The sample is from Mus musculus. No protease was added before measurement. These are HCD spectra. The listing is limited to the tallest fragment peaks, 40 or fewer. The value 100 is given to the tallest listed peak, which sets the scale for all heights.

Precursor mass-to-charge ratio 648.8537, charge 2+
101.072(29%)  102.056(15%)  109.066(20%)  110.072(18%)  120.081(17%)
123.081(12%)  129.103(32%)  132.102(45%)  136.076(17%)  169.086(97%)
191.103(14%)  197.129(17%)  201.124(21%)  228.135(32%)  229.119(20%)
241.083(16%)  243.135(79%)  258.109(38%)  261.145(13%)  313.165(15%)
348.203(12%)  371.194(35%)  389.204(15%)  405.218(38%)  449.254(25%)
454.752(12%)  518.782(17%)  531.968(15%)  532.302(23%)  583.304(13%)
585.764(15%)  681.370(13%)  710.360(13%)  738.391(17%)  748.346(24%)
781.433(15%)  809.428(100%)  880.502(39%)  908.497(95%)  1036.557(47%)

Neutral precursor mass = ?
Computed: 1295.693 Da. Method: (m/z − 1.00728) × 2.

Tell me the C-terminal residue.
Leucine or isoleucine (L/I).

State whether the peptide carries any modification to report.
No, none.

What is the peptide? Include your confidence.
VPRGEAAGAVQEL [high]

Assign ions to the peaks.
y1 +L = 132.10 | y2 +E = 261.15 | y3 +Q = 389.20 | b2 +VP = 197.13 | b7 = 681.37 | b8 +G = 738.39 | b9 +A = 809.43 | b9²⁺ = 405.22 | b10 +V = 908.50 | b10²⁺ = 454.75 | b11 +Q = 1036.56 | b11²⁺ = 518.78 | b12²⁺ +E = 583.30 | y2-H2O = 243.14 | y3-H2O = 371.19 | a9 = 781.43 | a10 = 880.50 | int. VQ = 228.14 | int. QE = 258.11 | imm Q = 101.07 | imm E = 102.06

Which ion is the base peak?
m/z 809.428 represents b9, namely the first 9 residues (VPRGEAAGA), charge 1+.